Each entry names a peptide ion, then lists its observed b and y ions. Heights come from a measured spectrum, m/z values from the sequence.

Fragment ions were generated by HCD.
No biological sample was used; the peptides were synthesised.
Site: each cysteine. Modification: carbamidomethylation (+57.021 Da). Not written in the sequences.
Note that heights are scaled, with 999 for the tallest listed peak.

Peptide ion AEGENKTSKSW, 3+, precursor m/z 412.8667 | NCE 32
201.087 509 b2
205.097 949 y1
258.108 50 b3
292.129 999 y2
304.656 20 y5²⁺
368.703 80 y6²⁺
420.224 250 y3
425.725 270 y7²⁺
473.235 50 b9²⁺
490.246 60 y8²⁺
507.256 370 y4
518.757 569 y9²⁺
583.278 150 y10²⁺
608.304 559 y5
736.399 270 y6
850.442 260 y7
979.484 30 y8

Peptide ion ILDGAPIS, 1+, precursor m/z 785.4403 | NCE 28
219.134 20 y2
227.175 20 b2
316.187 999 y3
342.202 20 b3
387.224 30 y4
399.224 10 b4
444.245 10 y5
470.261 180 b5
559.272 20 y6
567.314 70 b6
680.398 90 b7

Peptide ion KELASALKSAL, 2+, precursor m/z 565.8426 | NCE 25
132.102 110 y1
203.139 120 y2
258.145 150 b2
290.171 200 y3
371.229 230 b3
418.266 230 y4
421.261 50 b8²⁺
442.266 240 b4
464.777 290 b9²⁺
500.295 999 b10²⁺
501.795 10 y10²⁺
529.298 110 b5
531.350 140 y5
600.335 150 b6
602.387 140 y6
689.419 310 y7
713.419 400 b7
760.456 300 y8
841.514 320 b8
873.540 430 y9
928.546 50 b9
999.583 30 b10
1002.583 410 y10

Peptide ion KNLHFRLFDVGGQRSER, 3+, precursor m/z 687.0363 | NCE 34
175.119 460 y1
304.162 30 y2
356.229 20 b3
366.691 20 y6²⁺
391.194 30 y3
395.202 40 y7²⁺
444.736 999 y8²⁺
493.288 20 b4
502.249 20 y9²⁺
575.784 20 y10²⁺
586.322 30 b9²⁺
632.326 50 y11²⁺
640.357 10 b5
675.353 30 y5
732.375 50 y6
789.396 20 y7
852.440 30 y14²⁺
888.465 40 y8
942.995 50 b16²⁺
966.003 40 y16²⁺
1171.637 180 b9